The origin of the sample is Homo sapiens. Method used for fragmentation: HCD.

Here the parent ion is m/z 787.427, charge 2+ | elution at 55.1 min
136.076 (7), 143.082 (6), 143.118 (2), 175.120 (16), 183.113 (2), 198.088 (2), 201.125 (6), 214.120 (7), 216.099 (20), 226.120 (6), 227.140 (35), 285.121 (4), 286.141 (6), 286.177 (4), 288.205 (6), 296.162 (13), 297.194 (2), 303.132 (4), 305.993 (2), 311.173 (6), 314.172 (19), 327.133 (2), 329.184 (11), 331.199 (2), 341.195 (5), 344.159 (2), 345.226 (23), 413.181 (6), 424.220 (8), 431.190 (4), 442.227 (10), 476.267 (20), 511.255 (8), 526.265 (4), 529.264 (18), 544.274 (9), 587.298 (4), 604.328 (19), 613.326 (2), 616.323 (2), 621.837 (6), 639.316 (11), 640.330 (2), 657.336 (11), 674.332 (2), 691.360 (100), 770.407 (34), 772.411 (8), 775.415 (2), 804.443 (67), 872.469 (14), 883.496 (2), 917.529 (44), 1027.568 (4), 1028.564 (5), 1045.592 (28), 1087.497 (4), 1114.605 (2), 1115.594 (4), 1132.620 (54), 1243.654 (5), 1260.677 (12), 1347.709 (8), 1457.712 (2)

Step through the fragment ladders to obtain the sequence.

The neutral mass calculated from the precursor m/z 787.427 and charge 2+ is 1572.839 Da.

y ladder as read from the C-terminus, with water plus a proton (19.018) as the base:
y1 175.120: +156.102 = R
y2 288.205: +113.085 = L/I
y3 345.226: +57.021 = G
y4 476.267: +131.041 = M
y5 604.328: +128.061 = Q
y6 691.360: +87.032 = S
y7 804.443: +113.083 = L/I
y8 917.529: +113.086 = L/I
y9 1045.592: +128.063 = Q
y10 1132.620: +87.028 = S
y11 1260.677: +128.057 = Q
y12 1347.709: +87.032 = S
Step from the last y ion to MH+: 226.14 = a gap of unknown composition

b ladder as read from the N-terminus, with a proton (1.007) as the base:
b(n) 227.140: +226.133 = a gap of unknown composition
b(n) 314.172: +87.032 = S
b(n) 442.227: +128.055 = Q
b(n) 529.264: +87.037 = S
b(n) 770.407: +241.143 = a gap that fits L/I + Q (order open)
b(n) 883.496: +113.089 = L/I

Partial sequence: <gap 226.133>SQSQLLSQMGLR. Read L as L or I.

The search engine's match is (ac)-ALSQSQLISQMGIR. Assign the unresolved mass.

226.133 = (ac)-AL (calculated 226.132)
Calculated mass 1572.829 Da; observed 1572.839 Da.

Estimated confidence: confident, 99%
Peak labels: {"y1": 175.120, "int LS-H2O": 183.113, "int SQ-H2O": 198.088, "int LS": 201.125, "int SQ": 216.099, "b2": 227.140, "int SQS-H2O": 285.121, "a3": 286.177, "y2": 288.205, "b3-H2O": 296.162, "int SQS": 303.132, "int LSQ-H2O": 311.173, "b3": 314.172, "int LSQ": 329.184, "int QSQ": 344.159, "y3": 345.226, "b4-H2O": 424.220, "int SQSQ": 431.190, "b4": 442.227, "y4": 476.267, "b5-H2O": 511.255, "b5": 529.264, "y5-NH3": 587.298, "y5": 604.328, "y11-H2O++": 621.837, "b6-H2O": 639.316, "y6-NH3": 674.332, "y6": 691.360, "b7": 770.407, "y7": 804.443, "b8": 883.496, "y8": 917.529, "y9-H2O": 1027.568, "y9-NH3": 1028.564, "y9": 1045.592, "y10-H2O": 1114.605, "y10-NH3": 1115.594, "y10": 1132.620, "y11-NH3": 1243.654, "y11": 1260.677, "y12": 1347.709}